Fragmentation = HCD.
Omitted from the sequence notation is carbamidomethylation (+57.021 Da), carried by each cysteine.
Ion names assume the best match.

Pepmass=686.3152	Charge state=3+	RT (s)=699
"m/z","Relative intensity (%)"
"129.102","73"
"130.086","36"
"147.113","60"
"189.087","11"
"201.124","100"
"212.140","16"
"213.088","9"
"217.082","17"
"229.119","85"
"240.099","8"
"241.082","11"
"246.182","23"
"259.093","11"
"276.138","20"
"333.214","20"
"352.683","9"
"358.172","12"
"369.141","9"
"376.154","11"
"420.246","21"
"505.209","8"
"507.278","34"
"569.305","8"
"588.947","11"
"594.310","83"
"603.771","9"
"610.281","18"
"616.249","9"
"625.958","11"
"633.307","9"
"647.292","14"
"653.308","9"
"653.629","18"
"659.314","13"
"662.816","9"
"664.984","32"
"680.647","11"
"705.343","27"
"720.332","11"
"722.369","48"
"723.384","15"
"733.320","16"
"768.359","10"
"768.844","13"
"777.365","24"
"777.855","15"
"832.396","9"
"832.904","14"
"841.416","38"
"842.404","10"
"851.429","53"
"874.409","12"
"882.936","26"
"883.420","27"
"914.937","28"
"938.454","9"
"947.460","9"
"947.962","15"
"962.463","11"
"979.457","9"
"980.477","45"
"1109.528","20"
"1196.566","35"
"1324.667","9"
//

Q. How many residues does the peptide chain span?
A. Residues: 18.

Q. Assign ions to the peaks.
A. 147.113 = y1 +K | 246.182 = y2 +V | 333.214 = y3 +S | 420.246 = y4 +S | 507.278 = y5 +S | 594.310 = y6 +S | 722.369 = y7 +Q | 662.816 = y12(2+) | 720.332 = y13(2+) +D | 610.281 = y16(3+) +M[Oxidation]KN | 229.119 = b2 +VE | 376.154 = b3 +M[Oxidation] | 733.320 = b6 +KND | 603.771 = b10(2+) | 129.102 = y1-18 | 130.086 = y1-17 | 705.343 = y7-17 | 352.683 = y7-18(2+) | 768.844 = y14-17(2+) | 832.396 = y15-18(2+) | 201.124 = a2 | 664.984 = precursor-64(3+) | 680.647 = precursor-17(3+) | 189.087 = internal-SE-28 | 217.082 = internal-SE | 241.082 = internal-EE-18 | 259.093 = internal-EE | 276.138 = internal-M[Oxidation]K | 358.172 = internal-KND | 505.209 = internal-M[Oxidation]KND | 832.904 = y15-18(2+) 13C

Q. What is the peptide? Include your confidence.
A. VEM[Oxidation]KNDKSEEEQSSSSVK
P(correct): 99%